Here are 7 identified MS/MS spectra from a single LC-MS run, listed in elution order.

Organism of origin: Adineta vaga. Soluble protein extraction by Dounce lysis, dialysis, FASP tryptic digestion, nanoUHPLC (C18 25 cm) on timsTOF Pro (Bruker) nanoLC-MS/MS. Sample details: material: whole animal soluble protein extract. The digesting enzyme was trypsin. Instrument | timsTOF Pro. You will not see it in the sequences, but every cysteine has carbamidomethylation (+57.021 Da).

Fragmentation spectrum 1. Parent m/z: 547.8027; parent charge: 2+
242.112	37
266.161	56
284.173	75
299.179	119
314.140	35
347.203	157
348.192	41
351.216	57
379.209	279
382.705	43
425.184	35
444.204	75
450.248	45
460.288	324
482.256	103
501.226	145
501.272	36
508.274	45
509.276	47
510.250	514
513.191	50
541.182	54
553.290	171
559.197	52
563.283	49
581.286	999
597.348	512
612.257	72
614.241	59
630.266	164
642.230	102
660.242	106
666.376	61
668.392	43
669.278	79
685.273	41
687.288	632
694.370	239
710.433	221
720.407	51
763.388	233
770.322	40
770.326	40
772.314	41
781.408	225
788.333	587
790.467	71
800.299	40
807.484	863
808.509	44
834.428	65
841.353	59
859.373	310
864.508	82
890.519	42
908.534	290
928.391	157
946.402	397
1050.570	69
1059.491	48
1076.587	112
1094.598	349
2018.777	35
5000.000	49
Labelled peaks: y3 +ATR = 347.203; y4 +L = 460.288; y5 +H = 597.348; y5++ = 299.179; y6 +L = 710.433; y7 +P = 807.484; y8 +T = 908.534; y7-NH3 = 790.467; y8-H2O = 890.519; parent = 1094.598
Call: GETPLHLATR
Assignment confidence: high, 99%
Formula: C47H79N15O15 | Monoisotopic mass: 1093.5880 Da | Mass error: +2.6 ppm | Intensity explained: 29% | Bonds covered: 6 of 9
Likely co-fragmented peptide: HAGLMAISATGEGCHK, 3+, precursor 547.26. Ions: y2 = 284.173; b4 = 379.209; y3 = 444.204; y4 = 501.226; b5 = 510.250; b6 = 581.286; y5 = 630.266; y6 = 687.288; b7 = 694.370; b8 = 781.408; y7 = 788.333; y8 = 859.373; y9 = 946.402; y10 = 1059.491

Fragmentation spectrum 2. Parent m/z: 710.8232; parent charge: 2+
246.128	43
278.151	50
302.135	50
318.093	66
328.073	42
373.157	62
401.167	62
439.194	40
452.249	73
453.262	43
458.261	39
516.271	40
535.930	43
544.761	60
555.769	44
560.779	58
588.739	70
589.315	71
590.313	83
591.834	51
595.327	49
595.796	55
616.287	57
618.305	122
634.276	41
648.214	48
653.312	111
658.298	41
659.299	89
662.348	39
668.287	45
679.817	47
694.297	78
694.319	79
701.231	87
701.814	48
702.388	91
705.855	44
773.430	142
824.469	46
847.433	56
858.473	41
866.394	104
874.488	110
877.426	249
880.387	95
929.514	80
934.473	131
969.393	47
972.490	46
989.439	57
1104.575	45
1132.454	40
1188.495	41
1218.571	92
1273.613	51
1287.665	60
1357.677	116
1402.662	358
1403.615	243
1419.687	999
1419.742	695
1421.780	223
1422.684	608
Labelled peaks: y4 = 452.249; y5 +H = 589.315; y6 +L = 702.388; y7 +A = 773.430; y8 +T = 874.488; y11 +DDN = 1218.571; y12++ +S = 653.312; b3 +DSD = 318.093; b6 +DNT = 648.214; b9 +ALH = 969.393; b10 +Y = 1132.454; b7-H2O = 701.231; parent-H2O++ = 701.814
Call: DSDDNTALHYAAK
Assignment confidence: fairly high, 90%
Formula: C59H89N17O24 | Monoisotopic mass: 1419.6266 Da | Mass error: +3.7 ppm | Intensity explained: 15% | Bonds covered: 9 of 12

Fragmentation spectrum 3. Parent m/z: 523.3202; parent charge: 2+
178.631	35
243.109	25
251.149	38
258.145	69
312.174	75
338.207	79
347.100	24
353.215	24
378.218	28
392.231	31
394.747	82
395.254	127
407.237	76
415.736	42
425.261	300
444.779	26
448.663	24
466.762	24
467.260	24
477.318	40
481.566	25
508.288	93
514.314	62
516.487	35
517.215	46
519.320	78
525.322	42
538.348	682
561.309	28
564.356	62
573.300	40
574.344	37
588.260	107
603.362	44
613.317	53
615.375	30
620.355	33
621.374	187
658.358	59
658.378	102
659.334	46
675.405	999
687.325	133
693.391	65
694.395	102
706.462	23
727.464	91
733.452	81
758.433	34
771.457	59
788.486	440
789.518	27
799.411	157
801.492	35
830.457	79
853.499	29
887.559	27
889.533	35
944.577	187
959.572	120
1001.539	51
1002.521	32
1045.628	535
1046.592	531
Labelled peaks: y2 +HR = 312.174; y3 +L = 425.261; y4 +L = 538.348; y5 +H = 675.405; y5++ = 338.207; y6 +L = 788.486; y6++ = 394.747; y7 +V = 887.559; y8 +G = 944.577; b3 +TGV = 258.145; b5 +LH = 508.288; b6 +L = 621.374; y5-NH3 = 658.378; y6-NH3 = 771.457; b4-H2O = 353.215; b6-H2O = 603.362; b8-H2O = 853.499; parent-H2O++ = 514.314; parent = 1045.628; int LH = 251.149; int GVLH = 407.237; int LHLL = 477.318
Call: TGVLHLLHR
Assignment confidence: high, 99%
Formula: C47H80N16O11 | Monoisotopic mass: 1044.6192 Da | Mass error: +6.3 ppm | Intensity explained: 61% | Bonds covered: 7 of 8

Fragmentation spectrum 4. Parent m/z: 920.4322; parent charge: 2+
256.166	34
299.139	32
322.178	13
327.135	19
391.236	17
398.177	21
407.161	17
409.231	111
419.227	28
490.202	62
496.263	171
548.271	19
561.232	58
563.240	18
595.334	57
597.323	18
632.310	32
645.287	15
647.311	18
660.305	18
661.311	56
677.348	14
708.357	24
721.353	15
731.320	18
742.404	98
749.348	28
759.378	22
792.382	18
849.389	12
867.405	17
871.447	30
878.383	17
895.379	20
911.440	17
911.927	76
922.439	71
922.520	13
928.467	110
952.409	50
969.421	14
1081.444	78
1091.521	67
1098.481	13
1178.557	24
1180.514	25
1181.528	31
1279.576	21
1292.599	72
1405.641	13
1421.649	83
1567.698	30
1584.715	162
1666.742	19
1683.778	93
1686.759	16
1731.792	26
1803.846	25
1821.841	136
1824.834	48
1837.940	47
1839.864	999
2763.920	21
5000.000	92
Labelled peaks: y3 +PHR = 409.231; y4 +S = 496.263; y5 +V = 595.334; y6 +F = 742.404; y7 +E = 871.447; y8 +G = 928.467; y9 +Y = 1091.521; y10 +S = 1178.557; y11 +N = 1292.599; y12 +E = 1421.649; y13 +Y = 1584.715; y14 +V = 1683.778; b3 +GVV = 256.166; b4 +Y = 419.227; b5 +E = 548.271; b7 +NS = 749.348; b9 +YG = 969.421; b10 +E = 1098.481; y13-NH3 = 1567.698; y14-NH3 = 1666.742; b6-NH3 = 645.287; b8-NH3 = 895.379; b9-NH3 = 952.409; b10-NH3 = 1081.444; a4 = 391.236; a7 = 721.353; parent-H2O++ = 911.440; parent-NH3++ = 911.927; parent = 1839.864
Call: GVVYENSYGEFVSPHR
Assignment confidence: high, 99%
Formula: C83H118N22O26 | Monoisotopic mass: 1838.8588 Da | Mass error: -4.8 ppm | Intensity explained: 70% | Bonds covered: 12 of 15

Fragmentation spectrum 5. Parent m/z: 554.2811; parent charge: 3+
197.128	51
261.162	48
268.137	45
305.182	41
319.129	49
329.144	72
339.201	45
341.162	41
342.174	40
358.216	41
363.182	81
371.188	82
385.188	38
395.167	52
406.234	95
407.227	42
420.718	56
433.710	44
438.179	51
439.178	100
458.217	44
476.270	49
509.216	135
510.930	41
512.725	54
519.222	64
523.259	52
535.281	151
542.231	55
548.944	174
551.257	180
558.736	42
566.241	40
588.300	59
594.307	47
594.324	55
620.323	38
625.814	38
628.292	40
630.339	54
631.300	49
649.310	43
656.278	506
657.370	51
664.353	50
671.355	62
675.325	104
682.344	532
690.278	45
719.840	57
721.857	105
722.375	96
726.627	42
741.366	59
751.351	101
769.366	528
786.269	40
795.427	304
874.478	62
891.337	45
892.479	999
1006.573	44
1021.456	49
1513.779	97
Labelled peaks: y3 +SAK = 305.182; y4 +T = 406.234; y5 +E = 535.281; y5++ = 268.137; y6 +F = 682.344; y7 +L = 795.427; y8 +P = 892.479; y12++ = 664.353; y13++ +D = 721.857; y14 +A = 1513.779; b5 = 542.231; b6 +N = 656.278; b7 +I = 769.366; b7++ = 385.188; b8++ +P = 433.710; y8-H2O = 874.478; y11-NH3++ = 620.323; b7-H2O = 751.351; a7 = 741.366; int LF = 261.162; int PLF = 358.216; int ADAH = 395.167; int PLFET = 588.300
Call: FADAHNIPLFETSAK
Assignment confidence: high, 99%
Formula: C76H113N19O23 | Monoisotopic mass: 1659.8257 Da | Mass error: -2.5 ppm | Intensity explained: 61% | Bonds covered: 11 of 14

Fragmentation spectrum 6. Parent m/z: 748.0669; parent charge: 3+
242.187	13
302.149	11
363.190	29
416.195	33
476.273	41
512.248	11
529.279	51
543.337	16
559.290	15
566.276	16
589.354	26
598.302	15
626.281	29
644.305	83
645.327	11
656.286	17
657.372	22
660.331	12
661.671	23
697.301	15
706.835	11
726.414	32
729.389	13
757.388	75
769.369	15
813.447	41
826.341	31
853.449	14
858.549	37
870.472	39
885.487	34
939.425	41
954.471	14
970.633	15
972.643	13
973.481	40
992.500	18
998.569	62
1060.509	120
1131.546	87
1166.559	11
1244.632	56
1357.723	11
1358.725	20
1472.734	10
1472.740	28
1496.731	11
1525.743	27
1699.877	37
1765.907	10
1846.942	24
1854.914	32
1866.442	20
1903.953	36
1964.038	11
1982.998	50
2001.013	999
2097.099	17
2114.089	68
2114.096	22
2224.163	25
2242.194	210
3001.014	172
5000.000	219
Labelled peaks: y4 = 543.337; y7 +DVQ = 885.487; y8 +L = 998.569; b9 = 1131.546; b9++ = 566.276; b10 +I = 1244.632; b11 +L = 1357.723; b12 +D = 1472.740; b14 +VQ = 1699.877; b16 +PW = 1982.998; y2-H2O = 242.187; parent = 2242.194
Call: EDLHLFM(ox)KTILDVQPWLK
Assignment confidence: fairly high, 90%
Formula: C105H164N24O28S | Monoisotopic mass: 2241.1868 Da | Mass error: -3.5 ppm | Intensity explained: 18% | Bonds covered: 6 of 17

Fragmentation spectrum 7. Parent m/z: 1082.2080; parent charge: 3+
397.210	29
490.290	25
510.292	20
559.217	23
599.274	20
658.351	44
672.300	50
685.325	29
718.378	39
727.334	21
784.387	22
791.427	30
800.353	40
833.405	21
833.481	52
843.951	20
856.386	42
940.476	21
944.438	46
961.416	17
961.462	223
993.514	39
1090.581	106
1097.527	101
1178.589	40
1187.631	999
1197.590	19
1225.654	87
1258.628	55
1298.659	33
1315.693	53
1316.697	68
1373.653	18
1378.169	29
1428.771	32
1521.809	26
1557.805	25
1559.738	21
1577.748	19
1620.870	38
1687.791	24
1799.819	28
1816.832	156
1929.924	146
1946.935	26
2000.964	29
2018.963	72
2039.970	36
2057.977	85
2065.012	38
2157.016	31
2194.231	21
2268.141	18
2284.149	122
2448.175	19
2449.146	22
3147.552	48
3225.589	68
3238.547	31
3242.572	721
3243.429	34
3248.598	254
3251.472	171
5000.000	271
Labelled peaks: y3 +SYK = 397.210; y4 +I = 510.292; y9 = 993.514; y10 +P = 1090.581; y11 +P = 1187.631; y12 +Q = 1315.693; y12++ = 658.351; y13 +I = 1428.771; y14 +E = 1557.805; y20 = 2284.149; b6 = 718.378; b7 +D = 833.405; b8 +Q = 961.462; b11 +PSI = 1258.628; b12 +D = 1373.653; b13 +W = 1559.738; b14 +Q = 1687.791; b15 +E = 1816.832; b16 +I = 1929.924; b17 +Q = 2057.977; y12-NH3 = 1298.659; y21-H2O++ = 1197.590; b8-NH3 = 944.438; b15-NH3 = 1799.819; b17-H2O = 2039.970; int DWQE = 559.217; y12 13C = 1316.697
Call: YLLDNVDQPSIDWQEIQPPPEGTVISYK
Assignment confidence: high, 99%
Formula: C148H222N34O48 | Monoisotopic mass: 3243.5976 Da | Mass error: +1.4 ppm | Intensity explained: 49% | Bonds covered: 14 of 27
Likely co-fragmented peptide: TVVIYGHLDVQPAQVSDGWDTEPFVLTEK, 3+, precursor 1081.88. Ions: y4 = 490.290; y7 = 833.481; y10 = 1178.589; b11 = 1225.654; b14 = 1521.809; b15 = 1620.870; y18 = 2018.963